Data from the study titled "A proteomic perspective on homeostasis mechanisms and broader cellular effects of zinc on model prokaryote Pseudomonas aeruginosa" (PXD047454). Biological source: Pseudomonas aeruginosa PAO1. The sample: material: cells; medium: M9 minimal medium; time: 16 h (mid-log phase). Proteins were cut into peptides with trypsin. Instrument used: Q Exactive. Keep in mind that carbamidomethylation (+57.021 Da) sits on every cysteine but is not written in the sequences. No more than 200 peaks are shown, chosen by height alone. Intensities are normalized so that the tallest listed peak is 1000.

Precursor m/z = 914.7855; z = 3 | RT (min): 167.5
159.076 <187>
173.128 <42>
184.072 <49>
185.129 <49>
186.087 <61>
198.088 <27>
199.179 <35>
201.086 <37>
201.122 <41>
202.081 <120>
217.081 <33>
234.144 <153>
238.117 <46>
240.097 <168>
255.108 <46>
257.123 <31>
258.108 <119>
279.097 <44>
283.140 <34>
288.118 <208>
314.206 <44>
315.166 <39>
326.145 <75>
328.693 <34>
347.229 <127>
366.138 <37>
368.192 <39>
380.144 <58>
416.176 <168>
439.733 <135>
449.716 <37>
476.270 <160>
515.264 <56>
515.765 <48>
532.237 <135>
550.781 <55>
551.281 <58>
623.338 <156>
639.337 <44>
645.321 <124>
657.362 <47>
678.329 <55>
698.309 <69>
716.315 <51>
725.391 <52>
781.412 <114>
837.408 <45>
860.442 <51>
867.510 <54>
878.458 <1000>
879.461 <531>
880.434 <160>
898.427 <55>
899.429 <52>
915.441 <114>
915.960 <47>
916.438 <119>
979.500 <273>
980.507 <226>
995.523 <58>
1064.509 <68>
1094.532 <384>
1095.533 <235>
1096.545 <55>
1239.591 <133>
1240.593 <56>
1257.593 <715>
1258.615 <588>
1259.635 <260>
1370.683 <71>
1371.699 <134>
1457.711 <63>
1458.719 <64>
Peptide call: SAEQGGSVSLLAANSIYDTPGTFELSK
Estimated confidence: almost certain
Alternatives: n/a
Modifications: none | Chemical formula: C119H188N30O44 | Calculated mass: 2741.3396 Da | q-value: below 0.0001 | Protein's organism: Pseudomonas aeruginosa | Measured neutral mass: 2741.335 Da | Order taken from the database: S1-A2, G5-V8, S9-L10, L11-N14, G21-T22, S26-K27
Ions assigned: 159.076 (b2), 173.128 (internal SL-CO), 184.072 (internal NS-H2O), 185.129 (internal LA), 186.087 (internal QG), 201.086 (internal AE), 201.122 (internal SL), 202.081 (internal NS), 217.081 (internal DT), 234.144 (y2), 240.097 (internal EQ-H2O), 257.123 (internal AAN), 258.108 (internal EQ), 279.097 (internal YD), 288.118 (b3), 314.206 (internal SLL), 315.166 (internal NSI), 347.229 (y3), 380.144 (internal YDT), 416.176 (b4), 439.733 (y8++), 476.270 (y4), 532.237 (internal PGTFE), 623.338 (y5), 645.321 (internal PGTFEL), 698.309 (b8-H2O), 716.315 (b8), 781.412 (y7), 860.442 (y8-H2O), 878.458 (y8), 879.461 (y8 isotope), 898.427 (b10-H2O), 899.429 (b10-H2O isotope), 916.438 (b10), 979.500 (y9), 980.507 (y9 isotope), 1094.532 (y10), 1095.533 (y10 isotope), 1096.545 (y10 2nd isotope), 1239.591 (y11-H2O), 1240.593 (y11-H2O isotope), 1257.593 (y11), 1370.683 (y12), 1457.711 (y13), 1458.719 (y13 isotope)